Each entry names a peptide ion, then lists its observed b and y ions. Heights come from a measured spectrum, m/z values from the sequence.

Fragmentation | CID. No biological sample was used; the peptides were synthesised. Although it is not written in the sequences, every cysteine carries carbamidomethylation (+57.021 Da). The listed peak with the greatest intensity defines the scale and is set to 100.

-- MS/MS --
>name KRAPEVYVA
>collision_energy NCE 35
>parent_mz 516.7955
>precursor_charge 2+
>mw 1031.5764
# m/z, Relative intensity, annotation
189.123, 3, y2
341.206, 3, b6²⁺
352.187, 2, y3
422.737, 26, b7²⁺
472.272, 100, b8²⁺
582.336, 4, b5
681.404, 16, b6
844.468, 12, b7

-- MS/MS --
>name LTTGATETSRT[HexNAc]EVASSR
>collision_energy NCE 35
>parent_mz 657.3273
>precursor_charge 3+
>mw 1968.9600
# m/z, Relative intensity, annotation
215.139, 9, b2
262.151, 1, y2
349.183, 8, y3
373.208, 1, b4
420.220, 42, y4
444.245, 5, b5
509.762, 9, b10²⁺
519.289, 19, y5
545.293, 4, b6
554.783, 6, y8²⁺
598.299, 6, y9²⁺
648.331, 42, y6
648.823, 33, y10²⁺
674.336, 16, b7
713.344, 16, y11²⁺
726.347, 10, b12²⁺
763.868, 32, y12²⁺
775.881, 15, b13²⁺
799.387, 14, y13²⁺
811.399, 5, b14²⁺
827.898, 35, y14²⁺
854.915, 4, b15²⁺
862.415, 5, b9
878.421, 100, y15²⁺
928.945, 12, y16²⁺
952.458, 2, y7
1018.516, 2, b10

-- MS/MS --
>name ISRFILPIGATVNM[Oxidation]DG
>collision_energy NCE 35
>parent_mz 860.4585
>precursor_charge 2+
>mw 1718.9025
# m/z, Relative intensity, annotation
338.102, 2, y3
357.224, 1, b3
452.145, 8, y4
504.293, 2, b4
551.213, 6, y5
585.356, 2, b11²⁺
617.377, 26, b5
652.261, 14, y6
691.911, 2, b13²⁺
723.298, 3, y7
730.461, 100, b6
760.401, 5, y14²⁺
765.429, 8, b14²⁺
780.319, 20, y8
803.917, 5, y15²⁺
822.943, 16, b15²⁺
827.514, 4, b7
893.403, 2, y9
940.598, 28, b8
990.456, 91, y10
997.619, 3, b9
1068.656, 19, b10
1103.540, 26, y11
1169.704, 11, b11
1216.624, 1, y12
1268.772, 16, b12
1363.693, 1, y13
1382.815, 3, b13

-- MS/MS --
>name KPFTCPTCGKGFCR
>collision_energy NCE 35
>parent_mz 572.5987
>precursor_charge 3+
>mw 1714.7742
# m/z, Relative intensity, annotation
175.119, 2, y1
226.155, 3, b2
335.150, 1, y2
362.682, 2, y6²⁺
416.705, 2, b7²⁺
442.697, 3, y7²⁺
474.271, 1, b4
482.218, 3, y3
493.221, 1, y8²⁺
525.231, 5, b9²⁺
539.240, 17, y4
541.747, 8, y9²⁺
589.278, 1, b10²⁺
617.789, 2, b11²⁺
621.762, 10, y10²⁺
634.302, 3, b5
667.334, 2, y5
672.286, 28, y11²⁺
724.356, 6, y6
745.820, 33, y12²⁺
771.339, 4, b13²⁺
794.347, 100, y13²⁺
832.402, 2, b7
884.387, 7, y7
992.433, 1, b8
1049.454, 2, b9
1082.487, 5, y9

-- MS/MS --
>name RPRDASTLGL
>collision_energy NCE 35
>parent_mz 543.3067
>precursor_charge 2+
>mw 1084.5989
# m/z, Relative intensity, annotation
189.123, 9, y2
254.161, 48, b2
298.667, 5, b5²⁺
302.207, 9, y3
342.183, 9, b6²⁺
392.707, 27, b7²⁺
403.255, 7, y4
410.262, 11, b3
449.249, 27, b8²⁺
465.256, 5, y9²⁺
477.759, 55, b9²⁺
490.287, 5, y5
525.289, 100, b4
561.324, 30, y6
596.326, 2, b5
832.452, 34, y8
929.505, 23, y9

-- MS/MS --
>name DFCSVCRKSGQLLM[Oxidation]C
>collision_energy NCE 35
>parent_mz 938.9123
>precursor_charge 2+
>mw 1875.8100
# m/z, Relative intensity, annotation
326.084, 10, y2
439.168, 5, y3
552.252, 5, y4
663.290, 5, b11²⁺
719.832, 10, b12²⁺
737.332, 5, y6
776.374, 30, b13²⁺
807.865, 15, y13²⁺
824.364, 10, y7
849.892, 45, b14²⁺
881.399, 100, y14²⁺
925.365, 15, b7
1053.460, 35, b8
1108.560, 5, y9
1140.492, 20, b9
1197.514, 10, b10
1268.591, 10, y10
1325.573, 20, b11
1438.657, 20, b12
1551.741, 20, b13

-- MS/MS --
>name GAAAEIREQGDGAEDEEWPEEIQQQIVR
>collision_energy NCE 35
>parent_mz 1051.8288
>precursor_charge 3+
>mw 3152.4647
# m/z, Relative intensity, annotation
387.271, 3, y3
515.330, 7, y4
613.792, 1, b13²⁺
620.338, 48, y10²⁺
643.389, 9, y5
669.368, 3, b7
713.378, 31, y11²⁺
735.826, 2, b15²⁺
771.447, 24, y6
798.410, 4, b8
800.348, 7, b16²⁺
842.420, 2, y13²⁺
864.869, 23, b17²⁺
884.531, 15, y7
899.934, 3, y14²⁺
926.469, 11, b9
957.909, 71, b18²⁺
964.455, 4, y15²⁺
983.490, 3, b10
999.974, 2, y16²⁺
1006.435, 3, b19²⁺
1013.574, 13, y8
1028.484, 3, y17²⁺
1070.956, 3, b20²⁺
1085.998, 1, y18²⁺
1098.517, 7, b11
1114.509, 7, y19²⁺
1135.478, 8, b21²⁺
1142.616, 6, y9
1155.539, 1, b12
1178.538, 3, y20²⁺
1192.020, 21, b22²⁺
1226.576, 8, b13
1239.669, 100, y10
1243.059, 6, y21²⁺
1256.049, 12, b23²⁺
1320.078, 10, b24²⁺
1321.110, 10, y22²⁺
1355.619, 8, b14
1377.652, 3, y23²⁺
1384.108, 8, b25²⁺
1425.749, 9, y11
1440.650, 13, b26²⁺
1442.173, 12, y24²⁺
1470.646, 3, b15
1490.184, 16, b27²⁺
1554.791, 1, y12
1599.688, 2, b16
1728.731, 10, b17
1914.810, 14, b18